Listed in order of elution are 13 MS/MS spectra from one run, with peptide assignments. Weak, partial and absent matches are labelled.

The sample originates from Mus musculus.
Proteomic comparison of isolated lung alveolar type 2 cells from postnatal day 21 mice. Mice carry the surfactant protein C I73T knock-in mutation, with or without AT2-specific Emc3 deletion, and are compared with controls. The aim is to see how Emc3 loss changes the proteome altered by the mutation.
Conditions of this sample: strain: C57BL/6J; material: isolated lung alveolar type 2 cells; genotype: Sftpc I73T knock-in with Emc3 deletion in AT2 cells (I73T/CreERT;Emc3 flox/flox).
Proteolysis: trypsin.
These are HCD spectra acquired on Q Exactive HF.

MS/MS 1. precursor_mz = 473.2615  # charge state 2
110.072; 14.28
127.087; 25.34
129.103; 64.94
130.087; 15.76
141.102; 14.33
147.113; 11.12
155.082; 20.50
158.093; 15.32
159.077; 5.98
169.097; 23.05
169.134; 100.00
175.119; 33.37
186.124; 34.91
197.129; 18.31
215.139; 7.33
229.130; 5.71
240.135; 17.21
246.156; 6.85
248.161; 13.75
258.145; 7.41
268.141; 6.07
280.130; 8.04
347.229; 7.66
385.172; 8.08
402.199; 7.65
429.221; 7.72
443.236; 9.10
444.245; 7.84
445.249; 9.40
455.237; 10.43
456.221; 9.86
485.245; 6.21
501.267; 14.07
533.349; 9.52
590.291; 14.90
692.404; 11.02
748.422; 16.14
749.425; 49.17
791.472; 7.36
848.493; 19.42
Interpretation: KGESVMVVP [90%]
Modified residues: none | Error: +8.8 ppm | Order not fixed by the main ion series: K1-G2, E3-S4, M6-V7, V8-P9
What each peak is: 169.097 = b2-NH3, 186.124 = b2, 197.129 = y2-H2O, 215.139 = y2, 385.172 = b4-NH3, 402.199 = b4, 445.249 = y4, 501.267 = b5

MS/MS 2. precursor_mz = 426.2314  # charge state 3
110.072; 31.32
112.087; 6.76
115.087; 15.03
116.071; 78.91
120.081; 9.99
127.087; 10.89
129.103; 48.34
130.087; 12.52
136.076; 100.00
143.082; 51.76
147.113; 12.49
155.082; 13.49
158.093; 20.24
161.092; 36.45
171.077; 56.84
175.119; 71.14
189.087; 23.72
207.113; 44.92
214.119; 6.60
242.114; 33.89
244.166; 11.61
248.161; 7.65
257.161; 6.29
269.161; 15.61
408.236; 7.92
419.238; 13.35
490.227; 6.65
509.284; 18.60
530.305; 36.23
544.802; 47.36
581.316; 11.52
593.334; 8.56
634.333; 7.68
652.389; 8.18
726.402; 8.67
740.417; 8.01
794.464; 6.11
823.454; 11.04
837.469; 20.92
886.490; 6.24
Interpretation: STAYPGR(me)GAQVR [35%]; or anything else [65%]
What each peak is: 112.087 = Imm-R-NH3, 127.087 = internal-PG-CO, 136.076 = Imm-Y, 155.082 = internal-PG, 158.093 = y1-NH3, 161.092 = a2, 171.077 = b2-H2O, 175.119 = y1, 189.087 = b2, 242.114 = b3-H2O, 257.161 = y2-NH3, 419.238 = y8-NH3++, 509.284 = y9++, 530.305 = y5, 544.802 = y10++, 581.316 = internal-PGR(me)GAQ, 740.417 = y7-NH3, 837.469 = y8-NH3

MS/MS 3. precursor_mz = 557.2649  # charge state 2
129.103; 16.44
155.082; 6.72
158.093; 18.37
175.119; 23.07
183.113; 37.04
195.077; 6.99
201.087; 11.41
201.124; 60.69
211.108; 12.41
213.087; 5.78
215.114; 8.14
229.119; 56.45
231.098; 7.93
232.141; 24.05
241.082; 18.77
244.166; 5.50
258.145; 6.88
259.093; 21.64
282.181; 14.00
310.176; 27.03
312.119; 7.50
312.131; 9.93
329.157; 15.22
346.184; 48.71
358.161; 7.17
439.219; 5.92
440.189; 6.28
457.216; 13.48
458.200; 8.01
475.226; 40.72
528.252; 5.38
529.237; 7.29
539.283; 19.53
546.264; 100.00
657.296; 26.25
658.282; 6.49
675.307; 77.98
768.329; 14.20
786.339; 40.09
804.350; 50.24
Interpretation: EVVE(-h2o)EAENGR [70%]; or E(-h2o)VVEEAENGR [10%]; or anything else [20%]
What each peak is for the leading candidate: 158.093 = y1-NH3, 175.119 = y1, 201.087 = internal-EA, 201.124 = a2, 211.108 = b2-H2O, 213.087 = internal-E(-h2o)E-CO, 215.114 = y2-NH3, 229.119 = b2, 232.141 = y2, 241.082 = internal-E(-h2o)E, 310.176 = b3-H2O, 312.119 = internal-E(-h2o)EA, 329.157 = y3-NH3, 346.184 = y3, 439.219 = b4, 457.216 = y4-H2O, 458.200 = y4-NH3, 475.226 = y4, 528.252 = y5-H2O, 529.237 = y5-NH3, 546.264 = y5, 657.296 = y6-H2O, 658.282 = y6-NH3, 675.307 = y6, 786.339 = y7

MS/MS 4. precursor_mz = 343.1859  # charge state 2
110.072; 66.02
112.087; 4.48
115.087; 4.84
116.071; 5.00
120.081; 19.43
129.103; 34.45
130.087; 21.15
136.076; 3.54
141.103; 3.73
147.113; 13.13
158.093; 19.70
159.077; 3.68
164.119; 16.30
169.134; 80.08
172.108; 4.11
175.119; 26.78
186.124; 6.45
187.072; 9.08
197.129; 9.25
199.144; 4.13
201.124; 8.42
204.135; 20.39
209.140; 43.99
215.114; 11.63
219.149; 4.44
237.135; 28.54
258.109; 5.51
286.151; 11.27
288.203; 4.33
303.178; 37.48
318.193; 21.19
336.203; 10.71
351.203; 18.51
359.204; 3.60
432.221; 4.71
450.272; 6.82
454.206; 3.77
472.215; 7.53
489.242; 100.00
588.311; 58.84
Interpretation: PVGEAGR [99%]
Modified residues: none | Error: +2.6 ppm | Order not fixed by the main ion series: A5-G6
What each peak is: 112.087 = Imm-R-NH3, 158.093 = y1-NH3, 159.077 = internal-GE-CO, 169.134 = a2, 175.119 = y1, 187.072 = internal-GE, 197.129 = b2, 215.114 = y2-NH3, 258.109 = internal-GEA, 286.151 = y3-NH3, 303.178 = y3, 432.221 = y4, 472.215 = y5-NH3, 489.242 = y5, 588.311 = y6

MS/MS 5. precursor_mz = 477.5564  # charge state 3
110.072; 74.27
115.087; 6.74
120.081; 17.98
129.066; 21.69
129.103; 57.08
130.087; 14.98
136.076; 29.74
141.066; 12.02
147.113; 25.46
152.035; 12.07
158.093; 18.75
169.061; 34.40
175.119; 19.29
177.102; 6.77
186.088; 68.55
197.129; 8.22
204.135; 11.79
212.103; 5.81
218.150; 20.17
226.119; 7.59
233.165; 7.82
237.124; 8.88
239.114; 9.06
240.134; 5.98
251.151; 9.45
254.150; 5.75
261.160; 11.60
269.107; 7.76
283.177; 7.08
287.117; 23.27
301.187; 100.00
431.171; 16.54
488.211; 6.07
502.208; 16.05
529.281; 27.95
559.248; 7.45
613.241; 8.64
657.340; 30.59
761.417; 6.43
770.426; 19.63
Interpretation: NAIHTYTQAGSHM [90%]
Modified residues: none | Error: +4.6 ppm | Order not fixed by the main ion series: N1-A2, I3-Q8, G10-S11, H12-M13
What each peak is: 110.072 = Imm-H, 136.076 = Imm-Y, 158.093 = a2, 169.061 = b2-NH3, 186.088 = b2, 269.107 = y2-H2O, 287.117 = y2, 431.171 = y4, 502.208 = y5, 613.241 = y6-NH3

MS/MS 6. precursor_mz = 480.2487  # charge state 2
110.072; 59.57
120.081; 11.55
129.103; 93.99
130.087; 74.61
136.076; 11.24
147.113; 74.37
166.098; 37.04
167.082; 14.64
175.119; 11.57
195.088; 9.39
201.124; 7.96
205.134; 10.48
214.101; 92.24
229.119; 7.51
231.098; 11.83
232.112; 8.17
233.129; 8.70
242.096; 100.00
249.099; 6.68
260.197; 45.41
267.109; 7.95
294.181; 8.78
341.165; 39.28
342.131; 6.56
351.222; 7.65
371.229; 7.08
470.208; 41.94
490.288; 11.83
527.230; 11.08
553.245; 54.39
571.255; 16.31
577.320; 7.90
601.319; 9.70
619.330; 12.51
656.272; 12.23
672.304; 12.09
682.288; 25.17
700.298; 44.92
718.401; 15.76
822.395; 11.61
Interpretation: unidentified

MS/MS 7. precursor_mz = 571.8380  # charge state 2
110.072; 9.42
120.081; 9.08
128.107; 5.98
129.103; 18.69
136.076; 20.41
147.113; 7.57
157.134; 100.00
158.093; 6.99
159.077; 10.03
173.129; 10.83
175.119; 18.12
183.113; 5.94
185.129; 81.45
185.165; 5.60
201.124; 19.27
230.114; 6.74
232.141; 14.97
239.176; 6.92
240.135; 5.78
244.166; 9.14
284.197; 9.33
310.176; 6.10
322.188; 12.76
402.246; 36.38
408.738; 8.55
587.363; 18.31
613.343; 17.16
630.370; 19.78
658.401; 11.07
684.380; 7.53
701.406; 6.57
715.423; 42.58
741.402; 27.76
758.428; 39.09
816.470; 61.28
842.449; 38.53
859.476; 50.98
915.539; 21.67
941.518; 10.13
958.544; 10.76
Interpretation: ALVTGAGK(carb)GIGR [85%]; or anything else [15%]
Modified residues: carbamylation on K8 | Error: +4.1 ppm | Order not fixed by the main ion series: A1-L2, G7-K8, G9-I10
What each peak is: 157.134 = a2, 158.093 = y1-NH3, 159.077 = internal-TG, 173.129 = internal-VT-CO, 175.119 = y1, 183.113 = internal-VT-H2O, 185.129 = b2, 201.124 = internal-VT, 230.114 = internal-TGA, 232.141 = y2, 284.197 = b3, 402.246 = y4, 613.343 = y6-NH3, 630.370 = y6, 684.380 = y7-NH3, 701.406 = y7, 741.402 = y8-NH3, 758.428 = y8, 842.449 = y9-NH3, 859.476 = y9, 941.518 = y10-NH3, 958.544 = y10

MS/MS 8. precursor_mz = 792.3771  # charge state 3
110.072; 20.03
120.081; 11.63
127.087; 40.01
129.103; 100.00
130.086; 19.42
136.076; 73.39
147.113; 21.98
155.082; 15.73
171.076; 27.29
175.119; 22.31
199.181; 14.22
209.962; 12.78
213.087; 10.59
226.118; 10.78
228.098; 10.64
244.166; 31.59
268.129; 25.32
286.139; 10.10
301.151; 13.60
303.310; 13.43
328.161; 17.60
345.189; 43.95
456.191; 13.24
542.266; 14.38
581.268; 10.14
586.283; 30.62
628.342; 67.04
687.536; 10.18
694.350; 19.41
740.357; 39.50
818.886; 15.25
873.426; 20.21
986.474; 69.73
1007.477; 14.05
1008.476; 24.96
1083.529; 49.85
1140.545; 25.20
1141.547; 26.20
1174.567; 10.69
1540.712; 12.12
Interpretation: DGIKGDPGPP(ox)GPMGPP(ox)GGMP(ox)GLP(ox)GR [35%]; or anything else [65%]
What each peak is: 127.087 = internal-PG-CO, 155.082 = internal-PG, 171.076 = internal-P(ox)G, 175.119 = y1, 213.087 = internal-DP, 228.098 = internal-P(ox)GG, 268.129 = b3-H2O, 286.139 = b3, 301.151 = internal-KGD, 328.161 = y3-NH3, 345.189 = y3, 456.191 = internal-P(ox)GPMG, 542.266 = y11++, 586.283 = b6, 628.342 = y6, 740.357 = b8, 873.426 = y9, 986.474 = y10, 1007.477 = b11, 1083.529 = y11, 1140.545 = y12, 1141.547 = y12 M+1

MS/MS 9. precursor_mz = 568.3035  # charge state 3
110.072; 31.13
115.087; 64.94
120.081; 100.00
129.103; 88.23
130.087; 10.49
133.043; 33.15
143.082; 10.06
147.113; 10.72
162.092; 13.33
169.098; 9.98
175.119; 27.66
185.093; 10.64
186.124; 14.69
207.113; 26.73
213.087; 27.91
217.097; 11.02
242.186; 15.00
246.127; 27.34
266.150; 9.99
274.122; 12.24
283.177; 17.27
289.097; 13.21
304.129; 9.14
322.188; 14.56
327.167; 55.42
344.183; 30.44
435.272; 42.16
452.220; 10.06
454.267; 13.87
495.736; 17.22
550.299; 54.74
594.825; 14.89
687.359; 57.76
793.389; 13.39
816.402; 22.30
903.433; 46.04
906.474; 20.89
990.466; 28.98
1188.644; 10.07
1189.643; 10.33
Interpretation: GAC(cam)LLPK(cam)IETMREK [40%]; or anything else [60%]
What each peak is: 129.103 = y1-H2O, 130.087 = y1-NH3, 133.043 = Imm-C(cam), 147.113 = y1, 289.097 = b3, 594.825 = y9++, 793.389 = y6, 906.474 = y7, 1188.644 = y9, 1189.643 = y9 M+1

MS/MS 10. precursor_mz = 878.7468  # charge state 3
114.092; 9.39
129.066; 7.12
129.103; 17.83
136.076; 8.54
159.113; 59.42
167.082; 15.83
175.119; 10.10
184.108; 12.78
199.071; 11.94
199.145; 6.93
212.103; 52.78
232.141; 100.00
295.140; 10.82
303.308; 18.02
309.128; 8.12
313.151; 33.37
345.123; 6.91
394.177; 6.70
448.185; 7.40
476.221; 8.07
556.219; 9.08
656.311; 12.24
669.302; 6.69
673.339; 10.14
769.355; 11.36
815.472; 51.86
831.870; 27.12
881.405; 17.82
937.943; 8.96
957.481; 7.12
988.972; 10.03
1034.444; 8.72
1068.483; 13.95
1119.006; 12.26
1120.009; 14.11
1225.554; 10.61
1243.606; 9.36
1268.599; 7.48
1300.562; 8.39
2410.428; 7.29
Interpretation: SVPNTC(cam)TLVMC(cam)SPTENGLP(ox)GRDGR [35%]; or anything else [65%]
What each peak is: 159.113 = a2, 175.119 = y1, 184.108 = internal-PN-CO, 212.103 = internal-PN, 232.141 = y2, 295.140 = internal-PNT-H2O, 313.151 = internal-PNT, 345.123 = internal-C(cam)SP, 476.221 = internal-TC(cam)TL, 656.311 = y6-NH3, 673.339 = y6, 831.870 = y15++, 881.405 = y16++, 937.943 = y17++, 957.481 = y9, 1068.483 = y19++, 1119.006 = y20++

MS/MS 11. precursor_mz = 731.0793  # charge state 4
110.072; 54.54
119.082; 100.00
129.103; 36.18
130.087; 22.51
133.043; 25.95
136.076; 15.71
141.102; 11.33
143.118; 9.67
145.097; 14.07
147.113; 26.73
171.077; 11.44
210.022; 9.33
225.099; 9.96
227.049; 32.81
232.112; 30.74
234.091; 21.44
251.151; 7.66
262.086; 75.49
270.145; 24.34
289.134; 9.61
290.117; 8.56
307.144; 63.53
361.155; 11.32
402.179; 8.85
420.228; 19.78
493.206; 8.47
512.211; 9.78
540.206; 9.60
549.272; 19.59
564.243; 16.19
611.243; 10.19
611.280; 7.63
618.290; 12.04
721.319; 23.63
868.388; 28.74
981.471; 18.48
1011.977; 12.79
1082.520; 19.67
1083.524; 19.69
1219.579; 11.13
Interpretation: TC(cam)VADESHAGC(cam)EK(cam)SLHTLFGDELC(cam)K [20%]; or TC(cam)VADESH(cam)AGC(cam)EKSLHTLFGDELC(cam)K [15%]; or anything else [65%]
What each peak is for the leading candidate: 110.072 = Imm-H, 129.103 = y1-H2O, 130.087 = y1-NH3, 133.043 = Imm-C(cam), 147.113 = y1, 225.099 = internal-SH, 234.091 = a2, 251.151 = internal-LH, 262.086 = b2, 289.134 = y2-H2O, 290.117 = y2-NH3, 307.144 = y2, 361.155 = b3, 420.228 = y3, 549.272 = y4, 721.319 = y6, 868.388 = y7, 981.471 = y8, 1082.520 = y9, 1083.524 = y9 M+1, 1219.579 = y10

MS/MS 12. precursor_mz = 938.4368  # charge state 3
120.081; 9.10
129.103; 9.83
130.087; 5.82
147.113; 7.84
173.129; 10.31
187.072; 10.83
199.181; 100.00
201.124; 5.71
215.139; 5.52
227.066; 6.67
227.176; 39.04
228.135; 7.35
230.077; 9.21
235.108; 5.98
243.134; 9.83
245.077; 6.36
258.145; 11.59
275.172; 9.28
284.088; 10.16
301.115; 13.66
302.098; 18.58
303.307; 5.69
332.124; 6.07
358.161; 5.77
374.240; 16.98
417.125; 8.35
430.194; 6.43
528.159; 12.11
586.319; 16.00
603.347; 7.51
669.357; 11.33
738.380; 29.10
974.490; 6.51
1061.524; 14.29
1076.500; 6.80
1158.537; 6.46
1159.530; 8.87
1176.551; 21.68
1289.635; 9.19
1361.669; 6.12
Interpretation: LLEDGE(cam)DFSLNDALDSSNSMQTVQK [10%]; or LLE(cam)DGEDFSLNDALDSSNSMQTVQK [10%]; or LLEDGED(cam)FSLNDALDSSNSMQTVQK [5%]; or LLED(cam)GEDFSLNDALDSSNSMQTVQK [5%]; or anything else [70%]
What each peak is for the leading candidate: 120.081 = Imm-F, 129.103 = y1-H2O, 130.087 = y1-NH3, 147.113 = y1, 173.129 = internal-SL-CO, 187.072 = internal-DA, 199.181 = a2, 201.124 = internal-SL, 215.139 = internal-LE-CO, 227.066 = internal-ED-H2O, 227.176 = b2, 228.135 = internal-LN, 230.077 = internal-ND, 235.108 = internal-FS, 243.134 = internal-LE, 245.077 = internal-ED, 258.145 = y2-NH3, 275.172 = y2, 284.088 = internal-E(cam)D-H2O, 301.115 = internal-NDA, 302.098 = internal-E(cam)D, 358.161 = internal-LED, 374.240 = y3, 430.194 = internal-SLND, 586.319 = y5-NH3, 603.347 = y5, 1158.537 = b10-H2O, 1176.551 = b10

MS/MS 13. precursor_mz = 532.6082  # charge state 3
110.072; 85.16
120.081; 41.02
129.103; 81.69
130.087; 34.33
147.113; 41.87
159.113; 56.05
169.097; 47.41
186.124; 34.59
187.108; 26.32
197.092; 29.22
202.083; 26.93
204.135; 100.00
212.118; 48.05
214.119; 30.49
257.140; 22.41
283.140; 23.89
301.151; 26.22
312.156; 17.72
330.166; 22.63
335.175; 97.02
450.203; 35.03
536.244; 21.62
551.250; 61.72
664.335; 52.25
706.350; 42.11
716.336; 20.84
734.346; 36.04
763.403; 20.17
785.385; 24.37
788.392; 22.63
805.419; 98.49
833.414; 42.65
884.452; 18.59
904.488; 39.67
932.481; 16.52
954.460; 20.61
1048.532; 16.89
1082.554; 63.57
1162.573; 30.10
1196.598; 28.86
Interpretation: unassigned